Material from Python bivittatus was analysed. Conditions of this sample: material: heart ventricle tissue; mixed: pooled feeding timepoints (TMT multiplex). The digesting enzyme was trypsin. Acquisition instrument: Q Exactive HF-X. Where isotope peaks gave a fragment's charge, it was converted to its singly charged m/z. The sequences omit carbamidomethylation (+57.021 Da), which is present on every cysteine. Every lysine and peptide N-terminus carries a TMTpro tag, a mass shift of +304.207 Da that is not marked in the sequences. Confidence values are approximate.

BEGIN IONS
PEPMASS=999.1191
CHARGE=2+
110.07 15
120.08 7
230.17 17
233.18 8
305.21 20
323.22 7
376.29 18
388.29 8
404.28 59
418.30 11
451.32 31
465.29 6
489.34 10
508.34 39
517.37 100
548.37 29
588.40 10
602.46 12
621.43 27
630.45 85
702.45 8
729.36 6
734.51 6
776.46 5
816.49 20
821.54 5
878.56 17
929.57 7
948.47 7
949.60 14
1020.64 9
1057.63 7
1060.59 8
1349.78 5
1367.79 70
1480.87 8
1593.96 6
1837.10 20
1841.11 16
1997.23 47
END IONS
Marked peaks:
mz,ion
451.32,y(1)
508.34,y(2)
621.43,y(3)
734.51,y(4)
821.54,y(5)
878.56,y(6)
949.60,y(7)
1020.64,y(8)
1367.79,y(11)
1480.87,y(12)
1593.96,y(13)
404.28,b(1)
517.37,b(2)
630.45,b(3)
1349.78,y(11)-H2O
376.29,a(1)
602.46,a(3)
1997.23,parent
305.21,whole tag
Interpretation: VLIPSYAAGSIIGK 0.99
Modifications: only the fixed ones | Chemical formula: C81[13C]14H159N17[15N]4O24 | Error: +0.9 ppm | Share of listed intensity explained: 71% | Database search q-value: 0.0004 | Measured neutral mass: 1996.224 Da | Order not shown by the fragments: P4-Y6